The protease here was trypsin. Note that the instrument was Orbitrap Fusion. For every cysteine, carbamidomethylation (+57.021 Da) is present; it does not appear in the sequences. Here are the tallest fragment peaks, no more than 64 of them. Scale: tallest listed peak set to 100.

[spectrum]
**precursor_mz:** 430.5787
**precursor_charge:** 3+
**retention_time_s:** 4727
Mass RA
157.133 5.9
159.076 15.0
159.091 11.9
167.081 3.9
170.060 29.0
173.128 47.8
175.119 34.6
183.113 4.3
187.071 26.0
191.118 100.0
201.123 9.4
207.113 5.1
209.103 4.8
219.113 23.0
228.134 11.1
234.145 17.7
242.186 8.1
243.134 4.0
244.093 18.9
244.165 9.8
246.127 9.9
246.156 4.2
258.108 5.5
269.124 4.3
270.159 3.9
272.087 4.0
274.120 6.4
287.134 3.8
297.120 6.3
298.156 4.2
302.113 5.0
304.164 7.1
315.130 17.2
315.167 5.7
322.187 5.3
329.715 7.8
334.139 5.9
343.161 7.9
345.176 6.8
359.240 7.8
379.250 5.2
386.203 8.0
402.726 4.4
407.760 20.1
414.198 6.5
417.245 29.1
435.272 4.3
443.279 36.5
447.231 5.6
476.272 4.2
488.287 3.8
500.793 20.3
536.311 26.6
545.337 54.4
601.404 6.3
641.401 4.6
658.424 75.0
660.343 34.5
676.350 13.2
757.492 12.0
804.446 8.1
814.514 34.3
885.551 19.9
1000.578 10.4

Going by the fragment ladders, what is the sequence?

Precursor (3+) at m/z 430.5787: neutral mass 1288.714 Da.

Start at 19.018 (water plus a proton) and follow the y series from the C-terminus:
y1 175.119: +156.101 = R
y2 304.164: +129.045 = E
y3 417.245: +113.081 = L/I
y4 545.337: +128.092 = K
y5 658.424: +113.087 = L/I
y6 757.492: +99.068 = V
y7 814.514: +57.022 = G
y8 885.551: +71.037 = A
y9 1000.578: +115.027 = D
Last y ion to MH+: 289.14 = a stretch that the mass alone does not identify

What the steps support is [gap 289.14]DAGVLKLER; they leave the rest open. L stands for leucine or isoleucine, which have the same mass.

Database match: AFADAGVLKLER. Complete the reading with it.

Gap 289.14 -> AFA (289.143)
Total: 1288.714 Da calculated, 1288.714 Da from the precursor.

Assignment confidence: 99%
Assignments:
- 175.12: y1
- 304.16: y2
- 417.25: y3
- 545.34: y4
- 658.42: y5
- 329.72: y5^2
- 757.49: y6
- 379.25: y6^2
- 814.51: y7
- 407.76: y7^2
- 885.55: y8
- 443.28: y8^2
- 1000.58: y9
- 500.79: y9^2
- 536.31: y10^2
- 219.11: b2
- 287.13: y2-NH3
- 641.40: y5-NH3
- 191.12: a2
- 159.08: AD-CO internal
- 187.07: AD internal
- 228.13: AGV internal
- 242.19: LK internal
- 243.13: LE internal
- 244.09: DAG internal
- 258.11: ADA internal
- 315.13: ADAG internal
- 334.14: FAD internal
- 343.16: DAGV internal